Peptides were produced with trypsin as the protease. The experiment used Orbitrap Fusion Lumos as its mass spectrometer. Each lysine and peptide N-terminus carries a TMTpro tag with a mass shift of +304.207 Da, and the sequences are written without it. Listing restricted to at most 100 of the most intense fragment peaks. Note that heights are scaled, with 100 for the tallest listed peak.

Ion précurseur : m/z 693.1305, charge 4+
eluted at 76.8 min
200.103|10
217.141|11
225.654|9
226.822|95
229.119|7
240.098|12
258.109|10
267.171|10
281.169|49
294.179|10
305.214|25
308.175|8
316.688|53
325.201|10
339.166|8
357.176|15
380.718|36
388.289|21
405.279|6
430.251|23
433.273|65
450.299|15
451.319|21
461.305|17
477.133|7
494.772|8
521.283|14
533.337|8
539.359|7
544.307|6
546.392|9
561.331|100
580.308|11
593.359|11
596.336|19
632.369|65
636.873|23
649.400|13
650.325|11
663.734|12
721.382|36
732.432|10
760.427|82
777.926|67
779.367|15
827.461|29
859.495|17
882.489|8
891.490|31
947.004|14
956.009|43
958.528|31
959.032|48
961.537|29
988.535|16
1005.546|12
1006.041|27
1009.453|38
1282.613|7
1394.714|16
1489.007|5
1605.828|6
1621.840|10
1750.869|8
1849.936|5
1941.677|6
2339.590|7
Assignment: QQAQVEQVLKTEEEQFAR, confident
Modifications: only the fixed ones
Elemental formula: C108[13C]14H199N29[15N]4O39
Precursor error: -0.9 ppm
Matched intensity: 55%
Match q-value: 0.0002
Precursor neutral mass: 2768.493 Da
Order not shown by the fragments: T11-E12, Q15-R18
Peak annotations: 521.28 -> y4+; 650.33 -> y5+ +E; 779.37 -> y6+ +E; 1009.45 -> y8+ +TE; 721.38 -> y9++ +K; 777.93 -> y10++ +L; 827.46 -> y11++ +V; 891.49 -> y12++ +Q; 956.01 -> y13++ +E; 1005.55 -> y14++ +V; 433.27 -> b1+ +Q; 561.33 -> b2+ +Q; 632.37 -> b3+ +A; 760.43 -> b4+ +Q; 859.50 -> b5+ +V; 988.54 -> b6+ +E; 882.49 -> y12-H2O++; 947.00 -> y13-H2O++; 544.31 -> b2-NH3+; 405.28 -> a1+; 533.34 -> a2+; 732.43 -> a4+; 200.10 -> int. QA; 229.12 -> int. VE; 240.10 -> int. EQ-H2O; 258.11 -> int. EQ; 339.17 -> int. QVE-H2O; 357.18 -> int. QVE; 546.39 -> int. LK; 305.21 -> tag ion; 1006.04 -> y14++ isotope